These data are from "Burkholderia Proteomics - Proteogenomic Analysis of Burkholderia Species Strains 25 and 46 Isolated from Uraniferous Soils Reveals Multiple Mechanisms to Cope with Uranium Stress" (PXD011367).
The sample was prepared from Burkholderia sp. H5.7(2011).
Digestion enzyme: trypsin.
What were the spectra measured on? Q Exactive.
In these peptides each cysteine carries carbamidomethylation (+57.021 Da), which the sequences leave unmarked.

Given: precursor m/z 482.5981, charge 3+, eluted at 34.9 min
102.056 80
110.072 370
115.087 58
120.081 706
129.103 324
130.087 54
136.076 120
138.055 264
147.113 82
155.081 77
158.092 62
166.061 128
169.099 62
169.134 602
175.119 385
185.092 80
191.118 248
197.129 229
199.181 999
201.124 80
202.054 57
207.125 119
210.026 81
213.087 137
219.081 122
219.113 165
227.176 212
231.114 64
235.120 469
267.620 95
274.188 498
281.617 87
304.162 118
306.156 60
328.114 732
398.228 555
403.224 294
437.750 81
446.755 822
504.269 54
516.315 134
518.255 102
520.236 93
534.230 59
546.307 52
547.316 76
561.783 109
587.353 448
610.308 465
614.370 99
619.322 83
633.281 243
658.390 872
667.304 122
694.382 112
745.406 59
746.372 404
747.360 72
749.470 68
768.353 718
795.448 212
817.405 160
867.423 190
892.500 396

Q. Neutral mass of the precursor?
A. Neutral mass = 3 × (m/z − 1.00728) = 1444.772 Da.

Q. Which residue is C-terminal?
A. It is arginine (R).

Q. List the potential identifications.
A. LLPDDPHAALEVR, 99%

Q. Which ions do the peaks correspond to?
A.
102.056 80 E immonium
110.072 370 H immonium
115.087 58 ?
120.081 706 ?
129.103 324 ?
130.087 54 ?
136.076 120 ?
138.055 264 ?
147.113 82 ?
155.081 77 ?
158.092 62 y1-NH3
166.061 128 ?
169.099 62 ?
169.134 602 ?
175.119 385 y1
185.092 80 internal PD-CO
191.118 248 ?
197.129 229 ?
199.181 999 a2
201.124 80 ?
202.054 57 ?
207.125 119 internal PH-CO
210.026 81 ?
213.087 137 internal PD
219.081 122 ?
219.113 165 ?
227.176 212 b2
231.114 64 ?
235.120 469 internal PH
267.620 95 ?
274.188 498 y2
281.617 87 ?
304.162 118 ?
306.156 60 internal PHA
328.114 732 internal PDD
398.228 555 y7++
403.224 294 ?
437.750 81 y8-H2O++
446.755 822 y8++
504.269 54 y9++
516.315 134 y4
518.255 102 ?
520.236 93 ?
534.230 59 ?
546.307 52 ?
547.316 76 ?
561.783 109 y10++
587.353 448 y5
610.308 465 y11++
614.370 99 ?
619.322 83 internal PHAALE
633.281 243 ?
658.390 872 y6
667.304 122 ?
694.382 112 ?
745.406 59 ?
746.372 404 ?
747.360 72 ?
749.470 68 ?
768.353 718 ?
795.448 212 y7
817.405 160 ?
867.423 190 ?
892.500 396 y8

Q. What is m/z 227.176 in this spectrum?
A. Ion: b2. m/z: 227.176. Corresponds to the first 2 residues (LL), charge 1+.